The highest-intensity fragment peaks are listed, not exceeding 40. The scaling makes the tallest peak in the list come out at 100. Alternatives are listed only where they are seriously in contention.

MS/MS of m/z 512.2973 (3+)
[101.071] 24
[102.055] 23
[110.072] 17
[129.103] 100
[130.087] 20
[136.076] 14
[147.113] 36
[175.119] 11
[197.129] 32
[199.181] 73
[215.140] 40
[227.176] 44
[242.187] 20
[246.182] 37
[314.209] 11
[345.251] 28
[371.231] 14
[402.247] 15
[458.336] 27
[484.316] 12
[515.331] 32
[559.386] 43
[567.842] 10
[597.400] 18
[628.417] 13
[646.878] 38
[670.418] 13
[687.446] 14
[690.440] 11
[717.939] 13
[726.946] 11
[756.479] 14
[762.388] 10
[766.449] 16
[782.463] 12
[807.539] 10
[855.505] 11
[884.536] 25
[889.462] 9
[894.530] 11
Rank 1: ELSALHQQIINLR - very high
Molecular formula: C67H115N21O20
Precursor error: +4.8 ppm
Matched intensity: 30%
Backbone bonds with an ion: 8 of 12
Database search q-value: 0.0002
Protein: DUF2680 domain-containing protein (SAMN02745219_00700, A0A1M6CJ99)
Position in protein: 37-49
Stretches of unproven order: E1-L2, S3-A4, L5-H6, N11-L12
Assigned peaks:
m/z 101.071: imm(Q)
m/z 102.055: a1
m/z 110.072: imm(H)
m/z 175.119: y1
m/z 215.140: a2
m/z 402.247: y3
m/z 515.331: y4
m/z 567.842: y9(2+)
m/z 628.417: y5
m/z 646.878: y11(2+)
m/z 756.479: y6
m/z 762.388: b7-NH3
m/z 884.536: y7
m/z 889.462: b8-H2O
Likely interfering peptide: ILLKEPIKQLGEQTLVVK [z=4] - y1 147.113, b2 227.176, y2 246.182, y3 345.251, y4 458.336, y5 559.386, b5 597.400, y6 687.446, b7 807.539

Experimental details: Source organism: Desulfofundulus sp. TPOSR. Recorded for this sample: strain: TPOSR (DSM 110707); genome: GCF_011393055.1; material: cells; treatment: lactate (20 mM) as electron donor; time: mid-exponential phase. Digested with trypsin. Instrument: Orbitrap Exploris 480 (fragmentation by HCD).